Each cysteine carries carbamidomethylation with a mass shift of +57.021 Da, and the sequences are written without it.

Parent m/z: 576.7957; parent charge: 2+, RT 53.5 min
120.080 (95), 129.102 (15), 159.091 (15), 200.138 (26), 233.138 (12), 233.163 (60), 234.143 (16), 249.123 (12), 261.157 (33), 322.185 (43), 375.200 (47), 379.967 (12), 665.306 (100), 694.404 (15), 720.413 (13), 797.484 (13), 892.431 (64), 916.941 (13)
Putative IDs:
1) FINIPMDFR	95%
Elemental formula: C54H81N13O13S
Matched intensity: 73%
Bonds covered: 4 of 8
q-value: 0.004
Protein's organism: Caenorhabditis elegans
Observed mass: 1151.577 Da
Order not shown by the fragments: F1-I2, P5-D7, F8-R9
Peak identities: 322.19 y2 +FR; 665.31 y5 +PMD; 892.43 y7 +NI; 261.16 b2 +FI; 375.20 b3 +N; 233.16 a2; 120.08 imm(F)

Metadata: The biological material was derived from Caenorhabditis elegans. Conditions of this sample: material: embryos; treatment: heat stress (26 °C); extract: GFP-Trap immunoprecipitation. Protease used: trypsin. These are HCD spectra acquired on Orbitrap Exploris 480.